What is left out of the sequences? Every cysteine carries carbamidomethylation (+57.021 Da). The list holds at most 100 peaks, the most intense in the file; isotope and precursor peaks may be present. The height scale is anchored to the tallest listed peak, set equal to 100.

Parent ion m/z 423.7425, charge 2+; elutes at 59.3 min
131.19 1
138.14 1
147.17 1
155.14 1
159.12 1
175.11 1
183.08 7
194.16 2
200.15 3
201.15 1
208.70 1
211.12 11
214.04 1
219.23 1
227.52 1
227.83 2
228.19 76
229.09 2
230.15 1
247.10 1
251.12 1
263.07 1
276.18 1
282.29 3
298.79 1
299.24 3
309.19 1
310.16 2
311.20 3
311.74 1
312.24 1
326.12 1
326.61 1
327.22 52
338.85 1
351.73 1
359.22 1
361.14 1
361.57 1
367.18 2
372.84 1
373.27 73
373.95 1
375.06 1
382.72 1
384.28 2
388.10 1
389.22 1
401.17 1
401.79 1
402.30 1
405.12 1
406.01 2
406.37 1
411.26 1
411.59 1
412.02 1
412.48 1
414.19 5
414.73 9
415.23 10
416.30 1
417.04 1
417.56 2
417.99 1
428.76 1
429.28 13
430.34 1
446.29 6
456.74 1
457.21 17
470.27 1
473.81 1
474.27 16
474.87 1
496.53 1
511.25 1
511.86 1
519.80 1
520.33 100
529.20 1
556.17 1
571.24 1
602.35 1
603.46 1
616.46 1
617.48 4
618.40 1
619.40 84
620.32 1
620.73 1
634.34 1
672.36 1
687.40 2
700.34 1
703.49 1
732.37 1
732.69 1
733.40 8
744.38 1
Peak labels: a2 200.15, b2-NH3 211.12, b2 228.19, a3 299.24, b3 327.22, y6²⁺ 367.18, y3 373.27, precursor-H2O²⁺ 414.73, a4 446.29, b4-NH3 457.21, b4 474.27, y4 520.33, y5 619.40, y5 isotope 620.32, y6 733.40
Top hit: LNVFPTR
Confidence in the match: 99%
Mods: none; Theoretical neutral mass: 845.4759 Da; Species: Prymnesium parvum; Observed mass: 845.470 Da; Order not fixed by the main ion series: P5-R7

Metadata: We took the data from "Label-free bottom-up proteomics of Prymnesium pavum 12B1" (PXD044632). The sample was sourced from Prymnesium parvum. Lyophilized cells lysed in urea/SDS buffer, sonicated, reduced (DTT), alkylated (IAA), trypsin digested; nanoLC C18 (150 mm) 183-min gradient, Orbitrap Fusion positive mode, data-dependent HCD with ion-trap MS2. The sample: strain: 12B1; material: lyophilized cell pellet; extract: tryptic peptides (urea/SDS lysate). The protease here was trypsin. Note that the data were acquired on Orbitrap Fusion with CID fragmentation. Fragment tolerance: 0.5 m/z.